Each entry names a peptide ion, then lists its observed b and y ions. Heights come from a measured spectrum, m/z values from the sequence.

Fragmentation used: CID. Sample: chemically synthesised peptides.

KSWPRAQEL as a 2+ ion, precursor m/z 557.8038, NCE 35
216.134: 6% b2; 261.145: 2% y2; 357.201: 2% y6 2+; 402.214: 8% b3
427.735: 14% b7 2+; 450.240: 5% y7 2+; 460.240: 3% y4; 492.257: 46% b8 2+
493.756: 17% y8 2+; 499.266: 2% b4; 616.341: 5% y5; 655.367: 3% b5
713.394: 95% y6; 726.405: 6% b6; 854.463: 9% b7; 899.473: 53% y7
983.506: 2% b8; 986.505: 100% y8

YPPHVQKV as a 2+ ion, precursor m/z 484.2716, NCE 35
246.181: 6% y2; 261.123: 25% b2; 305.687: 3% y5 2+; 354.214: 36% y6 2+
358.176: 2% b3; 374.240: 4% y3; 402.740: 55% y7 2+; 425.732: 47% b7 2+
473.308: 5% y4; 495.235: 4% b4; 594.303: 6% b5; 610.367: 5% y5
707.420: 100% y6; 722.362: 13% b6; 804.473: 5% y7

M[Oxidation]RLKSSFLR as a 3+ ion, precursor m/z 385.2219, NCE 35
175.119: 34% y1; 218.139: 13% y3 2+; 261.655: 6% y4 2+; 273.165: 51% b4 2+
288.203: 55% y2; 304.144: 22% b2; 305.171: 19% y5 2+; 316.681: 38% b5 2+
360.197: 13% b6 2+; 369.219: 20% y6 2+; 417.228: 33% b3; 425.761: 5% y7 2+
435.271: 92% y3; 490.273: 6% b8 2+; 503.811: 15% y8 2+; 522.303: 87% y4
545.323: 100% b4; 609.336: 73% y5; 632.355: 1% b5

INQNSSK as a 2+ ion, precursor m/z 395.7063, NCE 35
147.113: 5% y1; 228.134: 37% b2; 234.145: 6% y2; 282.143: 2% y5 2+
321.177: 10% y3; 339.164: 12% y6 2+; 356.193: 11% b3; 435.220: 21% y4
470.236: 4% b4; 557.268: 2% b5; 563.278: 100% y5; 644.300: 4% b6
677.321: 71% y6